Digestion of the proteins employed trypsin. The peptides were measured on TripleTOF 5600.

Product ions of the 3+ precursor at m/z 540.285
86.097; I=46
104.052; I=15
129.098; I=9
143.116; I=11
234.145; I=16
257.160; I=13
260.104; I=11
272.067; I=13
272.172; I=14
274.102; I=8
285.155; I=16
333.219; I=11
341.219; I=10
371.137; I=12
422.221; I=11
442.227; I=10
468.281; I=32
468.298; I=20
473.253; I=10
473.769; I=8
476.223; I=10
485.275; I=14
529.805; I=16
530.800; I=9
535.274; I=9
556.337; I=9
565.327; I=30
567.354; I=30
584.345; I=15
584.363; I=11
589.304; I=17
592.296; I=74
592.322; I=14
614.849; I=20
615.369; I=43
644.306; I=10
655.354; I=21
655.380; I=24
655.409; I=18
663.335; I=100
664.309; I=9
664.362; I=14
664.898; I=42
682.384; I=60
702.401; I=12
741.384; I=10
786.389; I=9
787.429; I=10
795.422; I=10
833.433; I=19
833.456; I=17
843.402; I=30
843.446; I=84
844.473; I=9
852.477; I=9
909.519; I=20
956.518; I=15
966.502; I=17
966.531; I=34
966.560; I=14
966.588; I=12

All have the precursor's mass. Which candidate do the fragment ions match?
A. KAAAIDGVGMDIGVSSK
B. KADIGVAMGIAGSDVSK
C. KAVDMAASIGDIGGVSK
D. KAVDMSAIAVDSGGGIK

Final answer: B, KADIGVAMGIAGSDVSK. Match counts for b and y ions: 1 for A, 12 for B, 2 for C and 0 for D.

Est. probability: 99%
Peaks accounted for:
Imm-L/I	86.097
Imm-M	104.052
y2	234.145
y3	333.219
IGVA internal	341.219
b9 2+	422.221
b5	485.275
y5	535.274
b6	584.345
y6	592.296
b7	655.380
y7	663.335
y9	833.433
b9	843.446
b10	956.518